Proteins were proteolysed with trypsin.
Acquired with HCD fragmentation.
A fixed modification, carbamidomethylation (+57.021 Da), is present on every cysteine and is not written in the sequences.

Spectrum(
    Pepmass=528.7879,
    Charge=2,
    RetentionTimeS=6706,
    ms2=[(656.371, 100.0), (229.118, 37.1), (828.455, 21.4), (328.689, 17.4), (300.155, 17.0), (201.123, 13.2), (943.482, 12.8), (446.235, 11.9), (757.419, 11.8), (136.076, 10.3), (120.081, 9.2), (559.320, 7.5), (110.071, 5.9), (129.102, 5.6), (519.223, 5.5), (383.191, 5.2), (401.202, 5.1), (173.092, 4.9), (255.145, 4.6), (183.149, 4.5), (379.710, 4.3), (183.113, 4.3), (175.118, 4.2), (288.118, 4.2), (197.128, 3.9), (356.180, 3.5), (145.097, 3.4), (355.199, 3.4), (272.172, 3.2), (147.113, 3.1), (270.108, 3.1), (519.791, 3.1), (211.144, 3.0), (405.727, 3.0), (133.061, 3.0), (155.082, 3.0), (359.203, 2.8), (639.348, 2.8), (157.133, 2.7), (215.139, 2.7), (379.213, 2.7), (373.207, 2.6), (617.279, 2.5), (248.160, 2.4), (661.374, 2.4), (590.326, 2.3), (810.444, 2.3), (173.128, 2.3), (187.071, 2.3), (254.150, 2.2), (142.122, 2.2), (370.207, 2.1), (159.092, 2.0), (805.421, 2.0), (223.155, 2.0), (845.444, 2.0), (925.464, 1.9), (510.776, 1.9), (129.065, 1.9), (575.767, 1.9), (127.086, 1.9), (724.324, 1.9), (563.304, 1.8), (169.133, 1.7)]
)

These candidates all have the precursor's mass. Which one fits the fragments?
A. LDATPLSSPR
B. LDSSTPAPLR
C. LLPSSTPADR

Best fit: A

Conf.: confident
Fragment matches:
145.097,int. AT-CO
155.082,int. AT-H2O
173.092,int. AT
175.118,y1
183.149,int. PL-CO
187.071,int. DA
201.123,a2
211.144,int. PL
229.118,b2
255.145,y2-NH3
270.108,int. DAT-H2O
272.172,y2
288.118,int. DAT
300.155,b3
328.689,y6²⁺
359.203,y3
370.207,y7-H2O²⁺
373.207,a4
379.213,y7²⁺
383.191,b4-H2O
401.202,b4
405.727,y8-H2O²⁺
446.235,y4
559.320,y5
639.348,y6-NH3
656.371,y6
757.419,y7
810.444,y8-H2O
828.455,y8
925.464,y9-H2O
943.482,y9